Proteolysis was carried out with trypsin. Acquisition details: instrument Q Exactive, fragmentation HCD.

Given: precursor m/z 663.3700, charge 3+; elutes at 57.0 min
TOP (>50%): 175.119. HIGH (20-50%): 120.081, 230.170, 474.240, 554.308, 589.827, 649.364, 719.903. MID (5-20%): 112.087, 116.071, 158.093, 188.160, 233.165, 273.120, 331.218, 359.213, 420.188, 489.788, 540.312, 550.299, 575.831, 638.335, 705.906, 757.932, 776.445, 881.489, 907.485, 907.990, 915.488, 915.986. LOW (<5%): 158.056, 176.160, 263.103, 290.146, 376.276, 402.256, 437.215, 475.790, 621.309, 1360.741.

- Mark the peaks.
  Imm-R-NH3 = 112.087 | Imm-F = 120.081 | y1-NH3+ = 158.093 | y1+ = 175.119 | whole tag = 230.170 | internal-DF = 263.103 | y2-NH3+ = 273.120 | y2+ = 290.146 | a1+ = 331.218 | b1+ = 359.213 | y3-NH3+ = 420.188 | y3+ = 437.215 | b2+ = 474.240 | b4++ = 489.788 | y4+ = 550.299 | b5++ = 554.308 | b6++ = 589.827 | b3+ = 621.309 | b8++ = 719.903 | y10++ = 757.932 | b9++ = 776.445 | y7+ = 881.489 | b11++ = 907.485 | b11++ 13C = 907.990

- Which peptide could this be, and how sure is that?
  1. (+229.16)-EDFK(+229.16)EAFLLFDR (prob. 99%)

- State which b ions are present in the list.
  b1, b2, b3, b4, b5, b6, b8, b9 and b11.

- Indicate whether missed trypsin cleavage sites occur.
  1 found, after K4.

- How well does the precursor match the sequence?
  Since the calculated m/z is 663.3680, the error works out to +3.1 ppm.